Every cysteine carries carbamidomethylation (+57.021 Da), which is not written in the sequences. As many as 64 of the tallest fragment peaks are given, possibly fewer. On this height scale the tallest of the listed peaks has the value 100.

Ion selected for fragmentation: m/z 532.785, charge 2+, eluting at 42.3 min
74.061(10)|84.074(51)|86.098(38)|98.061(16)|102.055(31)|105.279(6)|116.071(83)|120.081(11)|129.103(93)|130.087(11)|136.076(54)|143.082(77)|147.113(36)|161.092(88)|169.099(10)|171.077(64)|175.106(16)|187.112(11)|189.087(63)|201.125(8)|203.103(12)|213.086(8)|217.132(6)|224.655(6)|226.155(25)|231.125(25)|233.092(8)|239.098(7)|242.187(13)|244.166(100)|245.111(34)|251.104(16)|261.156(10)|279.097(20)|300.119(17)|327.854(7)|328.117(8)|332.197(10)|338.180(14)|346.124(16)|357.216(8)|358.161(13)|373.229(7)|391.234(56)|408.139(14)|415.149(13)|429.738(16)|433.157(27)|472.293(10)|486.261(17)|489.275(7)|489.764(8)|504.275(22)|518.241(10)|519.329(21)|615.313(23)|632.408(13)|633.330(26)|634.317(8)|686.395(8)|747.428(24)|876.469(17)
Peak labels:
147.113,y1 +K
244.166,y2 +P
391.234,y3 +F
519.329,y4 +K
632.408,y5 +I
747.428,y6 +D
876.469,y7 +E
489.275,y8 2+ +T
189.087,b2 +ST
433.157,b4 +ED
129.103,y1-H2O
130.087,y1-NH3
226.155,y2-H2O
429.738,y7-H2O 2+
171.077,b2-H2O
300.119,b3-H2O
415.149,b4-H2O
161.092,a2
242.187,internal IK
328.117,internal TED-H2O
346.124,internal TED
357.216,internal DIK
358.161,internal EDI
74.061,Imm-T
86.098,Imm-L/I
102.055,Imm-E
120.081,Imm-F
Assignment: STEDIKFPK
Certainty: 0.99
Other possibilities: n/a
Modifications: none | Chemical formula: C48H77N11O16 | Monoisotopic mass: 1063.5550 Da | Matched intensity: 56% | Cleavages seen: 8 of 8 | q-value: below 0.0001 | Protein: Ascorbate-specific PTS system EIIC component (SP_2129, A0A0H2USF7) | Neutral mass: 1063.555 Da

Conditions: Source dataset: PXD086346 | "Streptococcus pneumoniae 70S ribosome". Sample: Streptococcus pneumoniae TIGR4. Sample details: strain: TIGR4; material: purified 70S ribosome; genotype: wild type; extract: in-gel trypsin digest, three gel slices. Digestion was done with trypsin. MS/MS acquired on Q Exactive HF.